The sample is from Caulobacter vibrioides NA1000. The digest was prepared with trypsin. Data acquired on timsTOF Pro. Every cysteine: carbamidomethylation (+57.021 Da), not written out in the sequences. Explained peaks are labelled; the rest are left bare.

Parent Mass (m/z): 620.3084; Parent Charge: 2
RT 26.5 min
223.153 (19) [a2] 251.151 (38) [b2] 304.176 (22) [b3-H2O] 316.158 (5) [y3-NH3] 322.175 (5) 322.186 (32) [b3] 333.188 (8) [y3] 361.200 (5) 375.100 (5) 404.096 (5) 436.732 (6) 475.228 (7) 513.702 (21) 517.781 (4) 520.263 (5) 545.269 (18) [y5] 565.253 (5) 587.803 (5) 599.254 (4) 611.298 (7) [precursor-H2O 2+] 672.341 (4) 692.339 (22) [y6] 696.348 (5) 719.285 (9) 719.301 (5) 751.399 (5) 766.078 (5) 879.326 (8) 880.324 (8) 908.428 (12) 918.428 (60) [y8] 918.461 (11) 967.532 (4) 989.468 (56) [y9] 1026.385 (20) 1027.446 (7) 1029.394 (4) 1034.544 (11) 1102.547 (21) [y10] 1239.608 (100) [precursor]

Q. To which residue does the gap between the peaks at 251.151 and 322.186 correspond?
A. Between the peaks lies a gap of 71.035, matching alanine (A), for which the residue mass is 71.037.

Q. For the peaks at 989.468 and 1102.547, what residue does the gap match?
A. Here the gap is 113.079, a match for leucine or isoleucine (L/I) with its residue mass of 113.084.

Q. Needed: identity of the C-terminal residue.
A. R (arginine).

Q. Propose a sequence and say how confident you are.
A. HLAPEFPDTGR
Certainty: very high, 99%

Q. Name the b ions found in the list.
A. b2 and b3.

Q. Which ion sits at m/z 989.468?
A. The m/z 989.468 peak is y9, meaning the last 9 residues (APEFPDTGR), charge 1+.

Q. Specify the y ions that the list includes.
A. y3, y5, y6, y8, y9 and y10.

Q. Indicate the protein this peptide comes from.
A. Phosphomethylpyrimidine synthase (thiC, B8GX84), residues 110 to 120.